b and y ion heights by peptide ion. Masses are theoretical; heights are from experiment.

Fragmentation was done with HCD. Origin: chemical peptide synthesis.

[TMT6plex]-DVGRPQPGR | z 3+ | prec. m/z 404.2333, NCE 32
165.10:3% <y3(2+)>
175.12:42% <y1>
277.66:13% <y5(2+)>
329.19:100% <y3>
345.20:40% <b1>
384.22:10% <y7(2+)>
433.75:74% <y8(2+)>
441.75:23% <b6(2+)>
444.27:49% <b2>
457.25:6% <y4>
501.29:27% <b3>
518.79:24% <b8(2+)>
554.30:82% <y5>
710.41:4% <y6>

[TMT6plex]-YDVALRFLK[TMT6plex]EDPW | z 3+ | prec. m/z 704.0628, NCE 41
205.10:8% <y1>
302.15:56% <y2>
393.23:17% <b1>
474.28:19% <b6(2+)>
508.26:100% <b2>
604.36:97% <b8(2+)>
607.33:39% <b3>
678.37:58% <b4>
791.45:25% <b5>
801.96:3% <y11(2+)>

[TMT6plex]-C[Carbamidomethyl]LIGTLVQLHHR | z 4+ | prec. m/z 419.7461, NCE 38
175.12:23% <y1>
225.12:3% <y3(2+)>
312.18:21% <y2>
345.69:3% <y5(2+)>
390.20:100% <b1>
395.23:9% <y6(2+)>
449.24:19% <y3>
451.77:3% <y7(2+)>
502.29:3% <y8(2+)>
503.28:51% <b2>
530.80:2% <y9(2+)>
562.32:17% <y4>
587.35:1% <y10(2+)>
616.37:4% <b3>
690.38:24% <y5>
789.45:16% <y6>
902.53:2% <y7>

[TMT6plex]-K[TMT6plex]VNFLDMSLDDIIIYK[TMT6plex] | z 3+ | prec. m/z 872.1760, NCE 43
294.22:5% <b1(2+)>
343.75:5% <b2(2+)>
376.28:30% <y1>
400.77:25% <b3(2+)>
474.31:17% <b4(2+)>
530.85:12% <b5(2+)>
539.34:40% <y2>
587.43:9% <b1>
588.36:100% <b6(2+)>
652.42:24% <y3>
653.88:12% <b7(2+)>
654.88:1% <y9(2+)>
686.50:2% <b2>
697.40:12% <b8(2+)>
753.94:1% <b9(2+)>
765.51:12% <y4>
800.54:4% <b3>
811.45:5% <b10(2+)>
868.97:14% <b11(2+)>
878.59:2% <y5>
947.61:3% <b4>
993.62:2% <y6>
1060.69:1% <b5>
1108.65:1% <y7>
1175.72:6% <b6>

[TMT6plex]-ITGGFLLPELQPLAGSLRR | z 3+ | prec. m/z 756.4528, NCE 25
175.12:28% <y1>
343.25:34% <b1>
435.27:38% <y8(2+)>
444.30:11% <b2>
499.30:9% <y9(2+)>
555.84:78% <y10(2+)>
668.89:39% <y12(2+)>
705.41:17% <b5>
725.43:12% <y13(2+)>
781.97:6% <y14(2+)>
818.50:40% <b6>
869.53:46% <y8>
884.02:8% <y16(2+)>
912.53:20% <y17(2+)>
931.58:100% <b7>
963.05:78% <y18(2+)>
997.59:10% <y9>
1047.12:43% <b18(2+)>
1157.68:40% <b9>
1270.76:12% <b10>
1336.77:10% <y12>
1398.82:17% <b11>

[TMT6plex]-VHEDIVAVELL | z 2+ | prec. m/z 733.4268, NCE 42
132.10:5% <y1>
245.19:7% <y2>
329.24:7% <b1>
412.23:100% <b5(2+)>
461.76:36% <b6(2+)>
466.30:10% <b2>
497.28:14% <b7(2+)>
595.34:7% <b3>
710.37:49% <b4>
823.45:20% <b5>
922.52:10% <b6>
993.56:10% <b7>

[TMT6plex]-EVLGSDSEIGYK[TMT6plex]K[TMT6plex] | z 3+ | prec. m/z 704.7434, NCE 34
359.21:49% <b1>
367.27:7% <y2(2+)>
376.28:25% <y1>
448.80:13% <y3(2+)>
458.28:43% <b2>
477.31:38% <y4(2+)>
533.85:55% <y5(2+)>
571.37:29% <b3>
598.38:7% <y6(2+)>
628.39:10% <b4>
641.89:100% <y7(2+)>
699.41:26% <y8(2+)>
715.42:7% <b5>
742.92:12% <y9(2+)>
771.43:44% <y10(2+)>
827.97:33% <y11(2+)>
830.45:40% <b6>
868.98:13% <b12(2+)>
877.51:23% <y12(2+)>
896.60:4% <y3>
917.48:7% <b7>
953.62:23% <y4>
1046.52:22% <b8>
1066.70:3% <y5>
1159.60:5% <b9>
1216.63:3% <b10>

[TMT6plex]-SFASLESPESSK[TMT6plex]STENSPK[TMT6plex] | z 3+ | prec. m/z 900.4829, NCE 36
317.20:49% <b1>
376.28:45% <y1>
464.27:41% <b2>
473.33:100% <y2>
535.31:47% <b3>
560.36:33% <y3>
622.34:52% <b4>
674.40:36% <y4>
674.90:18% <y8(2+)>
718.41:19% <y9(2+)>
735.42:41% <b5>
761.93:46% <y10(2+)>
803.45:19% <y5>
826.45:3% <y11(2+)>
854.96:26% <b12(2+)>
864.47:95% <b6>
874.98:67% <y12(2+)>
898.48:17% <b13(2+)>
904.49:27% <y6>
918.49:59% <y13(2+)>
949.00:7% <b14(2+)>
951.50:58% <b7>
983.01:34% <y14(2+)>
991.53:37% <y7>
1013.52:27% <b15(2+)>
1039.55:23% <y15(2+)>
1070.54:27% <b16(2+)>
1083.07:34% <y16(2+)>
1114.06:29% <b17(2+)>
1118.59:27% <y17(2+)>
1162.59:8% <b18(2+)>
1177.59:25% <b9>
1192.12:20% <y18(2+)>
1264.63:21% <b10>
1348.78:6% <y8>
1435.82:5% <y9>
1748.94:5% <y12>

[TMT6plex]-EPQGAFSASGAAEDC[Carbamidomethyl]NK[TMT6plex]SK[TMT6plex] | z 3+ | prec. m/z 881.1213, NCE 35
359.21:100% <b1>
376.28:12% <y1>
410.79:3% <y3(2+)>
456.27:5% <b2>
463.31:16% <y2>
467.81:3% <y4(2+)>
547.82:57% <y5(2+)>
584.32:13% <b3>
605.34:14% <y6(2+)>
641.35:12% <b4>
669.86:7% <y7(2+)>
705.38:11% <y8(2+)>
712.38:26% <b5>
740.90:8% <y9(2+)>
769.41:14% <y10(2+)>
812.92:15% <y11(2+)>
820.57:4% <y3>
848.44:10% <y12(2+)>
859.45:15% <b6>
891.96:19% <y13(2+)>
934.61:5% <y4>
946.48:10% <b7>
965.49:19% <y14(2+)>
1001.01:6% <y15(2+)>
1017.52:6% <b8>
1029.52:19% <y16(2+)>
1090.03:4% <b17(2+)>
1093.55:7% <y17(2+)>
1094.64:12% <y5>
1104.55:5% <b9>
1142.08:53% <y18(2+)>
1161.57:5% <b10>
1209.67:12% <y6>
1232.61:6% <b11>
1303.65:4% <b12>
1338.71:10% <y7>
1409.75:9% <y8>
1432.69:4% <b13>
1480.78:3% <y9>
1537.80:6% <y10>
1547.72:9% <b14>
1624.84:6% <y11>
1695.87:2% <y12>
1782.91:2% <y13>

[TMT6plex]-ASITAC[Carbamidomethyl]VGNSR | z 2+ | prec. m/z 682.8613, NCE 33
175.12:58% <y1>
262.15:23% <y2>
301.21:100% <b1>
376.19:5% <y3>
388.24:72% <b2>
433.22:20% <y4>
501.32:51% <b3>
532.28:12% <y5>
602.37:38% <b4>
673.41:49% <b5>
692.31:17% <y6>
763.35:23% <y7>
833.44:51% <b6>
864.40:45% <y8>
932.51:23% <b7>
977.48:19% <y9>
989.53:13% <b8>
1064.52:50% <y10>
1103.57:10% <b9>
1190.60:10% <b10>

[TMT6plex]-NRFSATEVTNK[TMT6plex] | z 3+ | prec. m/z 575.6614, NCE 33
245.66:2% <y2(2+)>
250.66:9% <b2(2+)>
296.19:10% <y3(2+)>
324.19:3% <b3(2+)>
344.21:3% <b1>
345.72:3% <y4(2+)>
367.71:5% <b4(2+)>
376.28:31% <y1>
403.23:5% <b5(2+)>
453.75:11% <b6(2+)>
490.32:57% <y2>
518.27:84% <b7(2+)>
567.81:48% <b8(2+)>
591.37:100% <y3>
618.33:18% <b9(2+)>
675.35:6% <b10(2+)>
690.43:27% <y4>
805.45:2% <b5>
819.48:6% <y5>
906.50:2% <b6>
920.53:3% <y6>
1035.54:9% <b7>
1134.61:3% <b8>

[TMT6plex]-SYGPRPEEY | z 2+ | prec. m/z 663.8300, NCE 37
182.08:29% <y1>
311.12:6% <y2>
317.20:51% <b1>
395.72:84% <b5(2+)>
440.17:4% <y3>
480.27:59% <b2>
508.77:57% <b7(2+)>
537.22:45% <y4>
537.29:100% <b3>
573.29:61% <b8(2+)>
790.37:20% <y6>
847.39:49% <y7>
1010.46:61% <y8>

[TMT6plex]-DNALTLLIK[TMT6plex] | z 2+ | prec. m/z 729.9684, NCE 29
345.20:38% <b1>
376.28:100% <y1>
459.24:18% <b2>
489.36:60% <y2>
530.28:45% <b3>
602.44:51% <y3>
643.36:60% <b4>
715.53:32% <y4>
744.41:39% <b5>
816.58:51% <y5>
857.49:47% <b6>
929.66:31% <y6>
970.58:67% <b7>
1000.70:17% <y7>
1083.66:63% <b8>
1114.74:32% <y8>

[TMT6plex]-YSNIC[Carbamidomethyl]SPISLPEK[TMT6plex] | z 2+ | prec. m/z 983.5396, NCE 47
376.28:78% <y1>
393.23:81% <b1>
480.27:61% <b2>
505.32:12% <y2>
594.31:100% <b3>
602.37:57% <y3>
707.39:26% <b4>
715.46:5% <y4>
802.49:4% <y5>
867.42:21% <b5>
954.46:13% <b6>
1051.51:1% <b7>
1164.59:2% <b8>